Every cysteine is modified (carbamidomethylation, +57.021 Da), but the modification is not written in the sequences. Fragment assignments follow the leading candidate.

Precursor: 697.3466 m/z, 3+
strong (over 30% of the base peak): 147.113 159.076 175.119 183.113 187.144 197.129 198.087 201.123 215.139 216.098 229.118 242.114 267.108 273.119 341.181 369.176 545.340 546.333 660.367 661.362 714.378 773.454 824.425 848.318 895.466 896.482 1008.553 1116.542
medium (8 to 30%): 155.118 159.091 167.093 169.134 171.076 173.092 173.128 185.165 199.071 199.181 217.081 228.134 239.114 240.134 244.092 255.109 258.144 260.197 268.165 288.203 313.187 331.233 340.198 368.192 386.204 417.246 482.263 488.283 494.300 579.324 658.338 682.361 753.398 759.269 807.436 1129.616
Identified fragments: 175.12 = y1 +R | 417.25 = y3 +LE | 545.34 = y4 +K | 660.37 = y5 +N[Deamidated] | 773.45 = y6 +I | 1129.62 = y9 +NEL | 267.11 = b2 +HE | 848.32 = b7 | 759.27 = b6-H2O | 239.11 = a2
Proposed peptides:
#1 HEDMYTAINELIN[Deamidated]KLER [0.98]
Monoisotopic mass: 2089.0150 Da
Mass error: +1.4 ppm
Intensity explained: 20%
Backbone bonds with an ion: 8 of 16
Source protein: Ribosome-associated factor Y (yfiA, P0AD51)
Residues: 67-83
Taxon: Escherichia coli
Order not shown by the fragments: H1-E2, D3-A7, N9-L11, L15-E16

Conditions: This sample is of Escherichia coli origin. Digestion protease: trypsin. Acquisition details: instrument Q Exactive, fragmentation HCD.